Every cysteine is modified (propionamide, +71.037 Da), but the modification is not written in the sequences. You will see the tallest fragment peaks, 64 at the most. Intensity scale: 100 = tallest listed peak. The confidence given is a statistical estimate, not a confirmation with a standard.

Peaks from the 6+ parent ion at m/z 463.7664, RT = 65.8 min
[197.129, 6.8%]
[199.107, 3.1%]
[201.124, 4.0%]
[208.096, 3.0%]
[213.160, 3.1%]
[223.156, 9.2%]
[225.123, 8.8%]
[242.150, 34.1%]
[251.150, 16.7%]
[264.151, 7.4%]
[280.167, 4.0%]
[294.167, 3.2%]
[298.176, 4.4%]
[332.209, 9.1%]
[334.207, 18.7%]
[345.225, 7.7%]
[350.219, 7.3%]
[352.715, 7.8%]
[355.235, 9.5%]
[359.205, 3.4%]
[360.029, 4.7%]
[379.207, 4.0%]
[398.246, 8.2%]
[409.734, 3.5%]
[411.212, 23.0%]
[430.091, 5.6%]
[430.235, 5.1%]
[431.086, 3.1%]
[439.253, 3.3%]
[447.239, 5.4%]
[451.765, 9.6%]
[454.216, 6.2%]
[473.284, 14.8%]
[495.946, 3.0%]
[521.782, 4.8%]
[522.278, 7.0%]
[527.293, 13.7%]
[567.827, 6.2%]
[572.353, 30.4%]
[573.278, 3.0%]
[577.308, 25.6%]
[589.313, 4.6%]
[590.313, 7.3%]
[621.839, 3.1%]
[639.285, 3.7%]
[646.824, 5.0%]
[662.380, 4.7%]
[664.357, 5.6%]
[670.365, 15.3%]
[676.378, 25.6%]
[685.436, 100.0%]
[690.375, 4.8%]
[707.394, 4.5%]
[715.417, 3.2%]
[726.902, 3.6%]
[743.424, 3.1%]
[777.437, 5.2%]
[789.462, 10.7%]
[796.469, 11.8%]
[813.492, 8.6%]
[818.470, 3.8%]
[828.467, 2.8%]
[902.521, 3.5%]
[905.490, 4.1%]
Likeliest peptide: HRPGELKPLPTVLPSIHQLHPASPR (secure)
Elemental formula: C126H205N39O32; Calculated monoisotopic mass: 2776.5613 Da; Precursor mass error: -2.4 ppm; Matched intensity: 17%; Cleavages seen: 14 of 24; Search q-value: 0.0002; Taxon: Homo sapiens; Observed mass: 2776.555 Da; Order not fixed by the main ion series: H1-R2, G4-L6, P8-V12, S15-I16, S23-R25
Peak labels: 264.151: y(5)²⁺ | 294.167: b(2) | 359.205: y(3) | 409.734: b(7)²⁺ | 430.235: y(4) | 447.239: y(12)³⁺ | 521.782: y(9)²⁺ | 527.293: y(5) | 621.839: y(11)²⁺ | 664.357: y(6) | 670.365: y(12)²⁺ | 690.375: b(6) | 726.902: y(13)²⁺ | 777.437: y(7) | 796.469: y(22)³⁺ | 818.470: b(7) | 905.490: y(8)

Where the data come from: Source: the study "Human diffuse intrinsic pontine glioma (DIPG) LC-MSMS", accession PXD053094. The sample was prepared from Homo sapiens. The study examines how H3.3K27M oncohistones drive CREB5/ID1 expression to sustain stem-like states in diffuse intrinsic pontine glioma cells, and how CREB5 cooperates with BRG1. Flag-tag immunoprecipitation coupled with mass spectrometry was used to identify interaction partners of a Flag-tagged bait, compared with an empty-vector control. Recorded for this sample: material: anti-Flag immunoprecipitate from whole-cell lysate; extract: Flag affinity pull-down, SDS-PAGE gel bands. Proteolysis was carried out with trypsin. The measurements used Q Exactive HF as the mass spectrometer and HCD for fragmentation.